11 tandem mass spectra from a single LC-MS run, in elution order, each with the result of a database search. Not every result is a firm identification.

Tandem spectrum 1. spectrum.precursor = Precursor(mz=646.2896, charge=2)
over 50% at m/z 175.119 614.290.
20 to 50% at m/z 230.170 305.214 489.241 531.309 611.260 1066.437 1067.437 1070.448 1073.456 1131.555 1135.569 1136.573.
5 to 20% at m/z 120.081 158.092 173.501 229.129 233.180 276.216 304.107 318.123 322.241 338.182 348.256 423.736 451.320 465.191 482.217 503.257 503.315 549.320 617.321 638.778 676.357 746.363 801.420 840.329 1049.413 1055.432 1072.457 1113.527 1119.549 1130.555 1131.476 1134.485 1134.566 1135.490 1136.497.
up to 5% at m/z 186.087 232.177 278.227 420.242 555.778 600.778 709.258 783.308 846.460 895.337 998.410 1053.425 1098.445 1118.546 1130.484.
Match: [TMTpro]-M[Oxidation]GGDEFC[Carbamidomethyl]R
P(correct): 0.99
Labelled peaks: 120.08 immonium F, 158.09 y(1)-17, 175.12 y(1), 305.21 intact tag, 318.12 y(2)-17, 465.19 y(3)-17, 482.22 y(3), 611.26 y(4), 614.29 precursor-64^2+, 617.32 b(4)-64, 709.26 y(5)-17, 746.36 b(5)-64, 783.31 y(6), 840.33 y(7)
Probable co-eluting peptide: [TMTpro]-GEGQLGAAER/2 at m/z 646.35, with 503.26 y(5), 676.36 b(4), 801.42 y(8), 846.46 b(6)

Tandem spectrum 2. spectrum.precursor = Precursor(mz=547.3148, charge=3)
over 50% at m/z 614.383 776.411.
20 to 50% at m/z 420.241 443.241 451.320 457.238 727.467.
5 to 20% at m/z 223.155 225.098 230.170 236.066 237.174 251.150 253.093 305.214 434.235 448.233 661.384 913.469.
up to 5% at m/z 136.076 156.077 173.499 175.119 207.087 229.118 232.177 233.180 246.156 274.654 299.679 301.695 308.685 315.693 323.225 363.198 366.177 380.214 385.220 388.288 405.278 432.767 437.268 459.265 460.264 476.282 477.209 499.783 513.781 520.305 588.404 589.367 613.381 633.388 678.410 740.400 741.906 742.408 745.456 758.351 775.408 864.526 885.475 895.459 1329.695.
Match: [TMTpro]-DQLDHIYK[TMTpro]
P(correct): 0.99
Labelled peaks: 136.08 immonium Y, 223.16 int(HI-28), 225.10 int(DH-28), 229.12 int(LD), 251.15 int(HI), 253.09 int(DH), 305.21 intact tag, 366.18 int(LDH), 420.24 b(1), 432.77 y(4)^2+, 448.23 b(5)-18^2+, 451.32 y(1), 457.24 b(5)^2+, 513.78 b(6)^2+, 520.31 a(2), 614.38 y(2), 633.39 a(3), 661.38 b(3), 727.47 y(3), 776.41 b(4), 864.53 y(4), 885.48 a(5), 895.46 b(5)-18, 913.47 b(5)

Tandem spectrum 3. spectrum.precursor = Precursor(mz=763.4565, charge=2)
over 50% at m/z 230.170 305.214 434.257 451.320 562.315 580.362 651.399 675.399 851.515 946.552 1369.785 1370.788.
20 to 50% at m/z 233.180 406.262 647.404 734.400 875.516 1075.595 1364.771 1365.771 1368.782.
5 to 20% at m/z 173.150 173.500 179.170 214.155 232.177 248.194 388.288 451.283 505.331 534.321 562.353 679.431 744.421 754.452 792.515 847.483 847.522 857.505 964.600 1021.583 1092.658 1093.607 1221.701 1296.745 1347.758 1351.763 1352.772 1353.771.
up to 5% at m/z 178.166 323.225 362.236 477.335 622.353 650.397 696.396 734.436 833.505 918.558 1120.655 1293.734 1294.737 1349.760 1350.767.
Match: [TMTpro]-TVGGDLVEK[TMTpro]
P(correct): 0.90
Labelled peaks: 305.21 intact tag, 406.26 b(1), 451.32 y(1), 477.34 a(2), 505.33 b(2), 562.35 b(3), 580.36 y(2), 679.43 y(3), 734.40 b(5), 754.45 precursor-18^2+, 792.52 y(4), 847.48 b(6), 918.56 a(7), 946.55 b(7), 1021.58 y(7), 1075.60 b(8), 1120.66 y(8)
Probable co-eluting peptide: [TMTpro]-EQISLAEK[TMTpro]/2 at m/z 763.46, with 562.32 b(2), 651.40 y(3), 675.40 b(3), 851.52 y(5), 875.52 b(5), 964.60 y(6), 1092.66 y(7)

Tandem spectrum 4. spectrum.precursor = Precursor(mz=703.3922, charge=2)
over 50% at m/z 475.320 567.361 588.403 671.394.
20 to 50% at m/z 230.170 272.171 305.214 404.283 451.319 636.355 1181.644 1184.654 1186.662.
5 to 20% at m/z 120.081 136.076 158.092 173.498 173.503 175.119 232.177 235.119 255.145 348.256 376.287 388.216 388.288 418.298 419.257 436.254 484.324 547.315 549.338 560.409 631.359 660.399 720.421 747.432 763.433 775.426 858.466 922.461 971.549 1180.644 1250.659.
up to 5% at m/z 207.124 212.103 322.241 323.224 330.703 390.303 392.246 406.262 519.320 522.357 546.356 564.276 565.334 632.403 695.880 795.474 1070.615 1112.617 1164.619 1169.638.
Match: [TMTpro]-NQIDM[Oxidation]LVPR
P(correct): 0.90
Labelled peaks: 158.09 y(1)-17, 175.12 y(1), 255.15 y(2)-17, 272.17 y(2), 305.21 intact tag, 419.26 b(1), 484.32 y(4), 519.32 a(2), 547.32 b(2), 567.36 y(5)-64, 631.36 y(5), 632.40 a(3), 660.40 b(3), 671.39 precursor-64^2+, 747.43 a(4), 775.43 b(4), 795.47 y(7)-64, 858.47 b(5)-64, 922.46 b(5), 971.55 b(6)-64, 1070.62 b(7)-64

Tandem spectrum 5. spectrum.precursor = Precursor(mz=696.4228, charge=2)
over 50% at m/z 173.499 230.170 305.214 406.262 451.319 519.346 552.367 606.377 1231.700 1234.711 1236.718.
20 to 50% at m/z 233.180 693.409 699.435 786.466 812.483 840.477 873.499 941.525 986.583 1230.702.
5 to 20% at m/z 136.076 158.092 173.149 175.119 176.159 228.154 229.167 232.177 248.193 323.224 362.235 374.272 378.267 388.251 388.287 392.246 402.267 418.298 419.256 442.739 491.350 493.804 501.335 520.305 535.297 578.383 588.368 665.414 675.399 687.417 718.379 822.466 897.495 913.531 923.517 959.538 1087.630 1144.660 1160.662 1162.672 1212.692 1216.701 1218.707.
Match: [TMTpro]-TLSSFTK[TMTpro]
P(correct): 0.99
Labelled peaks: 305.21 intact tag, 378.27 a(1), 406.26 b(1), 451.32 y(1), 491.35 a(2), 501.34 b(2)-18, 519.35 b(2), 552.37 y(2), 578.38 a(3), 588.37 b(3)-18, 606.38 b(3), 665.41 a(4), 675.40 b(4)-18, 687.42 precursor-18^2+, 693.41 b(4), 699.44 y(3), 786.47 y(4), 812.48 a(5), 822.47 b(5)-18, 840.48 b(5), 873.50 y(5), 913.53 a(6), 923.52 b(6)-18, 941.53 b(6), 986.58 y(6)

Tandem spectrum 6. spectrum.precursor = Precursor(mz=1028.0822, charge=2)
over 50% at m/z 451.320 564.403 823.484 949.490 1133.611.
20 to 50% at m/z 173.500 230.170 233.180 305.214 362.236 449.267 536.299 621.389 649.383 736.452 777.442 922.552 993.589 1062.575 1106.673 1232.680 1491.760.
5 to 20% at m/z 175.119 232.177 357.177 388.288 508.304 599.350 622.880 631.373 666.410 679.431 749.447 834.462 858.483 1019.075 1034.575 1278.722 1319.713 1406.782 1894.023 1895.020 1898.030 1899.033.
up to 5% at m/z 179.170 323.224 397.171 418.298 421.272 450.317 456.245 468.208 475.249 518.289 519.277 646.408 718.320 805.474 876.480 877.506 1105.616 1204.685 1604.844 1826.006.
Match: [TMTpro]-GSSLQGDLAVSGDIK[TMTpro]
P(correct): 0.99
Labelled peaks: 305.21 intact tag, 357.18 int(GDLA), 362.24 b(1), 421.27 a(2), 449.27 b(2), 451.32 y(1), 508.30 a(3), 518.29 b(3)-18, 536.30 b(3), 564.40 y(2), 621.39 a(4), 631.37 b(4)-18, 649.38 b(4), 679.43 y(3), 736.45 y(4), 749.45 a(5), 777.44 b(5), 805.47 y(5)-18, 823.48 y(5), 834.46 b(6), 922.55 y(6), 949.49 b(7), 993.59 y(7), 1019.08 precursor-18^2+, 1034.58 a(8), 1062.58 b(8), 1105.62 a(9), 1106.67 y(8), 1133.61 b(9), 1204.69 a(10), 1232.68 b(10), 1278.72 y(10), 1319.71 b(11), 1406.78 y(11), 1491.76 b(13), 1604.84 b(14)

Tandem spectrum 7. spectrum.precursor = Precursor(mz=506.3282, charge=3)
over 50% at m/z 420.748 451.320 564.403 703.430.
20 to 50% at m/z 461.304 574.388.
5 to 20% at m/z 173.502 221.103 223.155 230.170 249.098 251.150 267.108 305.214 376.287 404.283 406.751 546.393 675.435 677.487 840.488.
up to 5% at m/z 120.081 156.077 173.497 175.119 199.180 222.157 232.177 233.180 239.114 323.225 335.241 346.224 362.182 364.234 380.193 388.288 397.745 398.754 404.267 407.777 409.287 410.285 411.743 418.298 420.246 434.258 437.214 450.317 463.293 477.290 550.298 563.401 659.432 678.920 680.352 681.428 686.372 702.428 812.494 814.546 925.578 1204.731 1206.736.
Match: [TMTpro]-VGIEHLLK[TMTpro]
P(correct): 0.99
Labelled peaks: 223.16 int(HL-28), 239.11 int(EH-28), 249.10 int(EH-18), 251.15 int(HL), 267.11 int(EH), 305.21 intact tag, 362.18 int(IEH-18), 364.23 int(HLL), 376.29 a(1), 380.19 int(IEH), 404.28 b(1), 407.78 y(4)^2+, 411.74 b(5)-18^2+, 420.75 b(5)^2+, 437.21 int(GIEH), 451.32 y(1), 461.30 b(2), 463.29 y(5)-18^2+, 477.29 b(6)^2+, 546.39 a(3), 564.40 y(2), 574.39 b(3), 675.44 a(4), 677.49 y(3), 703.43 b(4), 812.49 a(5), 814.55 y(4), 840.49 b(5), 925.58 y(5)-18

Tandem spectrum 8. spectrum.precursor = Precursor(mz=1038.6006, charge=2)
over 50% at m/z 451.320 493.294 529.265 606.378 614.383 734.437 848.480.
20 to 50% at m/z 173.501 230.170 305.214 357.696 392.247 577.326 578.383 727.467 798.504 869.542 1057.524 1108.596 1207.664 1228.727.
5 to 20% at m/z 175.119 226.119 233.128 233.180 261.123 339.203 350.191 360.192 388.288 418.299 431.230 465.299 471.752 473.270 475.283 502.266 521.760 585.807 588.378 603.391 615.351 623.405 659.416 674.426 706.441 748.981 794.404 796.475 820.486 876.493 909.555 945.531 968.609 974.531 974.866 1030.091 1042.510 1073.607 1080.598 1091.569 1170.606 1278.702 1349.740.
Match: [TMTpro]-STIQNPYVAALYK[TMTpro]
P(correct): 0.99
Labelled peaks: 233.13 int(PY-28), 261.12 int(PY), 305.21 intact tag, 360.19 int(PYV), 392.25 b(1), 431.23 int(PYVA), 451.32 y(1), 465.30 a(2), 475.28 b(2)-18, 493.29 b(2), 502.27 int(PYVAA), 578.38 a(3), 606.38 b(3), 614.38 y(2), 615.35 int(PYVAAL), 706.44 a(4), 727.47 y(3), 734.44 b(4), 798.50 y(4), 820.49 a(5), 848.48 b(5), 869.54 y(5), 945.53 b(6), 968.61 y(6), 1030.09 precursor-17^2+, 1080.60 a(7), 1091.57 b(7)-17, 1108.60 b(7), 1207.66 b(8), 1228.73 y(8), 1278.70 b(9), 1349.74 b(10)

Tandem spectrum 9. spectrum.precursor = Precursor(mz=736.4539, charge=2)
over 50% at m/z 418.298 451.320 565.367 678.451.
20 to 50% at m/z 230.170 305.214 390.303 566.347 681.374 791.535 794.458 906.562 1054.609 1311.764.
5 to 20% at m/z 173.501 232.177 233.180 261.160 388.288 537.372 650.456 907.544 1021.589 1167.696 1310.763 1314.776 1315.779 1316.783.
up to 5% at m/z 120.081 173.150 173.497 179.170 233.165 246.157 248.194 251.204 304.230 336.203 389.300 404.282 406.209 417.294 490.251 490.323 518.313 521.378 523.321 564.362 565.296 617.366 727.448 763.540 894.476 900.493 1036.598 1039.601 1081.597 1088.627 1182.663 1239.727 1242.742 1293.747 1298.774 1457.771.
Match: [TMTpro]-IFLLDDK[TMTpro]
P(correct): 0.45
Also possible: [TMTpro]-ILFLDDK[TMTpro] 0.05
Two adjacent residues could be the other way round.
Labelled peaks for the first candidate: 120.08 immonium F, 233.17 int(FL-28), 261.16 int(FL), 305.21 intact tag, 390.30 a(1), 418.30 b(1), 451.32 y(1), 537.37 a(2), 565.37 b(2), 566.35 y(2), 650.46 a(3), 678.45 b(3), 681.37 y(3), 727.45 precursor-18^2+, 763.54 a(4), 791.54 b(4), 794.46 y(4), 906.56 b(5), 907.54 y(5), 1021.59 b(6), 1036.60 y(6)-18, 1054.61 y(6)

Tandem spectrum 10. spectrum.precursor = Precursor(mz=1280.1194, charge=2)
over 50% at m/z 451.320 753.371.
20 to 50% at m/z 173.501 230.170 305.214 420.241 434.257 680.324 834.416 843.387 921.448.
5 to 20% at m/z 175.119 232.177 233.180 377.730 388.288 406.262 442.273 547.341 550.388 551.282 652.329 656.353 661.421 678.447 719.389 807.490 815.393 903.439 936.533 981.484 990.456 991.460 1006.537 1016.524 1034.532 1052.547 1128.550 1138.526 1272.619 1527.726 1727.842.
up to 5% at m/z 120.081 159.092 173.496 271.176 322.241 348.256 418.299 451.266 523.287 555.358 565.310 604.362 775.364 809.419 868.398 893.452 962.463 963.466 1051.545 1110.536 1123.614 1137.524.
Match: [TMTpro]-DMEYFFGENWEEQVK[TMTpro]
P(correct): 0.99
Labelled peaks: 120.08 immonium F, 159.09 immonium W, 305.21 intact tag, 420.24 b(1), 451.32 y(1), 523.29 a(2), 550.39 y(2), 551.28 b(2), 652.33 a(3), 661.42 y(3)-17, 678.45 y(3), 680.32 b(3), 807.49 y(4), 815.39 a(4), 843.39 b(4), 936.53 y(5), 962.46 a(5), 963.47 a(5) isotope, 990.46 b(5), 991.46 b(5) isotope, 1137.52 b(6)

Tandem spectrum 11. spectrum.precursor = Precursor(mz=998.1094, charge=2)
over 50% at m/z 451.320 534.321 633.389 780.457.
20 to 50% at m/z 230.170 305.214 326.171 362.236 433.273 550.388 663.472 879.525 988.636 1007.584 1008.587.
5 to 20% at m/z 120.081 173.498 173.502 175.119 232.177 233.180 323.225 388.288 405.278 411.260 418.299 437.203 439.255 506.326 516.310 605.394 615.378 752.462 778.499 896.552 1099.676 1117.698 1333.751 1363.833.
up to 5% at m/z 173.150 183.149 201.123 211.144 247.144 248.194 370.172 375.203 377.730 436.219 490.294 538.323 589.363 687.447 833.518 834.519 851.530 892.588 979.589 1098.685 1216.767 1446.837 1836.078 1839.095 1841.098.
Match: [TMTpro]-GATVFVQPLDLVK[TMTpro]
P(correct): 0.99
Labelled peaks: 120.08 immonium F, 183.15 int(PL-28), 201.12 int(TV), 211.14 int(PL), 247.14 int(VF), 305.21 intact tag, 326.17 int(PLD), 362.24 b(1), 375.20 int(FVQ), 405.28 a(2), 433.27 b(2), 439.26 int(PLDL), 451.32 y(1), 506.33 a(3), 516.31 b(3)-18, 534.32 b(3), 538.32 int(PLDLV), 550.39 y(2), 605.39 a(4), 615.38 b(4)-18, 633.39 b(4), 663.47 y(3), 752.46 a(5), 778.50 y(4), 780.46 b(5), 851.53 a(6), 879.53 b(6), 979.59 a(7), 988.64 y(6), 1007.58 b(7), 1008.59 b(7) isotope, 1098.69 y(7)-18, 1099.68 y(7)-17

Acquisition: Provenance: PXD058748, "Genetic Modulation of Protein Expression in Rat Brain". Derived from Rattus norvegicus. The sample: material: whole brain. The proteins had been digested by trypsin. Setup: Orbitrap Fusion, HCD.